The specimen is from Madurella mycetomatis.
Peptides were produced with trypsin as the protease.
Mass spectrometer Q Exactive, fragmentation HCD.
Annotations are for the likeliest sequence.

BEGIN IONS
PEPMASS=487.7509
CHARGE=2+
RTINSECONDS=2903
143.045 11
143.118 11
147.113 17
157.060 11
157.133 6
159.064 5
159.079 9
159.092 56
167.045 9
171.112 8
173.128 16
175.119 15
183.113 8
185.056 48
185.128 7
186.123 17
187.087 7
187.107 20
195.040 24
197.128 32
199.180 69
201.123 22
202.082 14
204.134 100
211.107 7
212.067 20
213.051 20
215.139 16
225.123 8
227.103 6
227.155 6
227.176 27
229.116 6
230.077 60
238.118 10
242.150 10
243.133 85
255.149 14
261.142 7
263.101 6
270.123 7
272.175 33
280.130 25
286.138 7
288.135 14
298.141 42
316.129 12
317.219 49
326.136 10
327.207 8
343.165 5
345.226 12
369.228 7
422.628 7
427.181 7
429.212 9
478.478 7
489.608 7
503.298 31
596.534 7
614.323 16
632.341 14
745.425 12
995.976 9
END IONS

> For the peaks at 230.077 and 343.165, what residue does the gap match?
The spacing comes out at 113.088. That corresponds to leucine or isoleucine (L/I), residue mass 113.084.

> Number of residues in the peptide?
A total of 8 residues.

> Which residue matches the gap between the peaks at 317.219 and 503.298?
That is a gap of 186.079, so it matches tryptophan (W) (residue mass 186.079).

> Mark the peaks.
y1 +K (147.11), y2 +G (204.13), y3 +L (317.22), y4 +W (503.30), y5 +E (632.34), y6 +L (745.43), b2 +DN (230.08), b3 +L (343.17), y2-H2O (186.12), y2-NH3 (187.11), b2-H2O (212.07), b2-NH3 (213.05), b3-NH3 (326.14), a2 (202.08), int. LEW (429.21), W immonium (159.09)

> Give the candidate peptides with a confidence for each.
DNLEWLGK (99%)

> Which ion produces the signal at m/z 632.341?
m/z 632.341, ion y5, the last 5 residues (EWLGK), charge 1+.

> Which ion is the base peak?
For m/z 204.134, the assignment is y2: the last 2 residues (GK), charge 1+.